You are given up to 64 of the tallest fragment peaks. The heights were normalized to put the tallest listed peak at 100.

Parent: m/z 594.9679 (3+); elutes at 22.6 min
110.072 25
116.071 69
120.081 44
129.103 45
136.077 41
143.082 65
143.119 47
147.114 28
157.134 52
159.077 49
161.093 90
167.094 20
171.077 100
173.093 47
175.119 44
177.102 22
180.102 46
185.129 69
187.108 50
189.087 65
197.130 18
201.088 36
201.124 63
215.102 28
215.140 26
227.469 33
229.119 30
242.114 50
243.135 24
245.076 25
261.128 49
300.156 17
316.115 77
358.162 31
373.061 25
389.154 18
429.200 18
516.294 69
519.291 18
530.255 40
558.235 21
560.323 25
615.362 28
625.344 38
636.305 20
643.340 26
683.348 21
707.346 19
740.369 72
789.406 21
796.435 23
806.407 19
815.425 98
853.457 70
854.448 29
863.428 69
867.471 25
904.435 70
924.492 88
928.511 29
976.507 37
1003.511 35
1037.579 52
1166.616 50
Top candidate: STAEDIELALDAAH[Carbamidomethyl]AAK, 0.70
Neutral mass: 1781.882 Da
Fragment matches:
110.072 25 Imm-H
116.071 69 ?
120.081 44 ?
129.103 45 y_1-H2O
136.077 41 ?
143.082 65 ?
143.119 47 ?
147.114 28 y_1
157.134 52 ?
159.077 49 ?
161.093 90 a_2
167.094 20 ?
171.077 100 b_2-H2O
173.093 47 ?
175.119 44 ?
177.102 22 ?
180.102 46 ?
185.129 69 ?
187.108 50 ?
189.087 65 b_2
197.130 18 ?
201.088 36 ?
201.124 63 y_2-NH3
215.102 28 ?
215.140 26 ?
227.469 33 ?
229.119 30 ?
242.114 50 b_3-H2O
243.135 24 ?
245.076 25 ?
261.128 49 ?
300.156 17 int. ALD
316.115 77 int. AED
358.162 31 int. EDI
373.061 25 ?
389.154 18 ?
429.200 18 int. AEDI
516.294 69 ?
519.291 18 y_10^2
530.255 40 ?
558.235 21 ?
560.323 25 ?
615.362 28 ?
625.344 38 y_6
636.305 20 ?
643.340 26 ?
683.348 21 ?
707.346 19 ?
740.369 72 y_7
789.406 21 y_15-NH3^2
796.435 23 ?
806.407 19 ?
815.425 98 ?
853.457 70 y_8
854.448 29 ?
863.428 69 ?
867.471 25 ?
904.435 70 ?
924.492 88 y_9
928.511 29 ?
976.507 37 ?
1003.511 35 ?
1037.579 52 y_10
1166.616 50 y_11

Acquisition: Proteins were proteolysed with trypsin. Fragment spectra were generated by HCD and measured on Q Exactive HF.